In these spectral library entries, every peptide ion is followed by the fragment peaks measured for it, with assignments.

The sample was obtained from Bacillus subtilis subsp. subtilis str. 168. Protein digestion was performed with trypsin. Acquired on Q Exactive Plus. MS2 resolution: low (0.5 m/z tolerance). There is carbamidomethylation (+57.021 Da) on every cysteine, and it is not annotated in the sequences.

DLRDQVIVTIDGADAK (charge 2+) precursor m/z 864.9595
333.2 ... 3 [y3]
358.9 ... 2
385.5 ... 3 [b3]
443.4 ... 1
460.7 ... 2
461.4 ... 16 [y5]
462.5 ... 3 [y5 M+1]
500.4 ... 5 [b4]
555.1 ... 2
558.4 ... 2
573.2 ... 2
576.3 ... 9 [y6]
577.5 ... 1
612.4 ... 3
626.5 ... 2
628.3 ... 3 [b5]
670.5 ... 2
679.7 ... 10
689.3 ... 4 [y7]
697.7 ... 2
699.5 ... 4 [a6]
725.5 ... 5
727.5 ... 9 [b6]
728.6 ... 3 [b6 M+1]
736.0 ... 4
751.3 ... 5
790.4 ... 15 [y8]
798.7 ... 9 [y15-H2O(2+)]
807.7 ... 100 [y15(2+)]
812.5 ... 7 [a7]
824.5 ... 5
833.7 ... 4
834.6 ... 4
889.5 ... 4 [y9]
911.6 ... 4
925.7 ... 2
939.5 ... 22 [b8]
940.5 ... 7 [b8 M+1]
996.5 ... 3
1002.5 ... 5 [y10]
1022.6 ... 5 [b9-H2O]
1038.7 ... 2
1040.7 ... 8 [b9]
1041.8 ... 2 [b9 M+1]
1125.7 ... 2 [a10]
1153.6 ... 18 [b10]
1154.7 ... 8 [b10 M+1]
1229.6 ... 2 [y12]
1230.6 ... 1 [y12 M+1]
1268.6 ... 36 [b11]
1269.8 ... 19 [b11 M+1]
1344.8 ... 3 [y13]
1357.7 ... 5
1358.7 ... 3
1396.8 ... 13 [b13]
1397.7 ... 5 [b13 M+1]
1467.8 ... 2
1468.7 ... 1
1493.8 ... 2 [b14-H2O]
1495.2 ... 2
1511.8 ... 25 [b14]
1512.8 ... 18 [b14 M+1]
1582.7 ... 6 [b15]
1583.8 ... 4 [b15 M+1]
Match probability: 99%

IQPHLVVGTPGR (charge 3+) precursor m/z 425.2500
185.2 ... 6
208.0 ... 1
213.1 ... 6
214.1 ... 1
225.2 ... 4 [b2-NH3]
235.2 ... 3
242.1 ... 8 [b2]
260.2 ... 4
272.3 ... 1
284.6 ... 2
329.3 ... 5 [y3]
330.6 ... 3
344.9 ... 4
348.6 ... 1
349.3 ... 6
377.1 ... 3
380.2 ... 2
386.3 ... 1
394.0 ... 4
447.2 ... 3
464.6 ... 2
472.4 ... 11
473.5 ... 8
487.4 ... 12 [y5]
508.0 ... 31 [y10-H2O(2+)]
517.0 ... 87 [y10(2+)]
521.6 ... 11 [b10(2+)]
530.6 ... 100
531.6 ... 14
568.4 ... 3 [y6-H2O]
572.3 ... 3
581.3 ... 3
586.7 ... 21 [y6]
587.4 ... 10
588.1 ... 3
589.4 ... 2 [b5]
674.4 ... 1
682.4 ... 2
685.5 ... 2 [y7]
686.6 ... 1
688.5 ... 3 [b6]
780.7 ... 1
798.6 ... 2 [y8]
800.5 ... 3
801.3 ... 2
Match probability: 99%